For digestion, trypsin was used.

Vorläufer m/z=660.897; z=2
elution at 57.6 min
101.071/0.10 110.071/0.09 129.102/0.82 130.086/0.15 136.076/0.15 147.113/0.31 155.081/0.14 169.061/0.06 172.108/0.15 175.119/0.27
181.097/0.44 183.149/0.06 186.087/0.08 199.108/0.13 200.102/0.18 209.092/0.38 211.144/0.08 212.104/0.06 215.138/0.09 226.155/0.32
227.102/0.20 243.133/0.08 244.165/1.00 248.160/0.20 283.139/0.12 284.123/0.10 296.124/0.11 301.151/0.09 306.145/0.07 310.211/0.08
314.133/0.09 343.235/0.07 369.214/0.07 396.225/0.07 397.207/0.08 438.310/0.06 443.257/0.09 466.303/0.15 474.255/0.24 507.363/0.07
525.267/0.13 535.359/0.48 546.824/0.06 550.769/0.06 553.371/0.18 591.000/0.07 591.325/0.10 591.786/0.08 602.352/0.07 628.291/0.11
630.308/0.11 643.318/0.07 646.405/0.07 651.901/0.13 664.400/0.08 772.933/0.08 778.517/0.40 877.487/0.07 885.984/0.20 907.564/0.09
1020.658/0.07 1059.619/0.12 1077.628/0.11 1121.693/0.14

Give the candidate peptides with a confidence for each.
QATLEPKPIVPK (near certain)

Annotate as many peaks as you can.
147.113 [y1 +K] | 244.165 [y2 +P] | 343.235 [y3 +V] | 553.371 [y5 +PI] | 778.517 [y7 +PK] | 907.564 [y8 +E] | 1020.658 [y9 +L] | 1121.693 [y10 +T] | 200.102 [b2 +QA] | 301.151 [b3 +T] | 1077.628 [b10] | 129.102 [y1-H2O] | 130.086 [y1-NH3] | 226.155 [y2-H2O] | 438.310 [y4-H2O] | 283.139 [b3-H2O] | 284.123 [b3-NH3] | 396.225 [b4-H2O] | 397.207 [b4-NH3] | 525.267 [b5-H2O] | 1059.619 [b10-H2O] | 101.071 [a1] | 172.108 [a2] | 651.901 [parent-H2O 2+] | 310.211 [PIV internal] | 535.359 [PKPIV internal]